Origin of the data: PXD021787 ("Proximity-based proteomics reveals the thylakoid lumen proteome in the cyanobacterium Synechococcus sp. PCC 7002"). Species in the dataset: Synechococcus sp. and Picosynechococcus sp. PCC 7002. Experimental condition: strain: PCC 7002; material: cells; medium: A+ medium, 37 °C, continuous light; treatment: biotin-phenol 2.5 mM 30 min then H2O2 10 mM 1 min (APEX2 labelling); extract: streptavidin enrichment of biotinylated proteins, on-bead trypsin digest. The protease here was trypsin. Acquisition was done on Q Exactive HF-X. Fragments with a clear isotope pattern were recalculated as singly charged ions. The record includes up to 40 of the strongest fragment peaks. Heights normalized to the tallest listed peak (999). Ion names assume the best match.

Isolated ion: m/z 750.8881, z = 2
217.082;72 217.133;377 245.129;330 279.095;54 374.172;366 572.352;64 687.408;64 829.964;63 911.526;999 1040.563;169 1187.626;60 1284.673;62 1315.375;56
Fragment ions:
217.082: b2
217.133: int(PF-CO)
245.129: int(PF)
572.352: y5
911.526: y8
1040.563: y9
1187.626: y10
1284.673: y11
Shortlist:
1) SEPFEPLEANLVR: 90%
Calculated monoisotopic mass: 1499.7620 Da
Error: -0.2 ppm
Share of listed intensity explained: 78%
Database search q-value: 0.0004
Order not fixed by the main ion series: S1-E2, P6-E8, A9-R13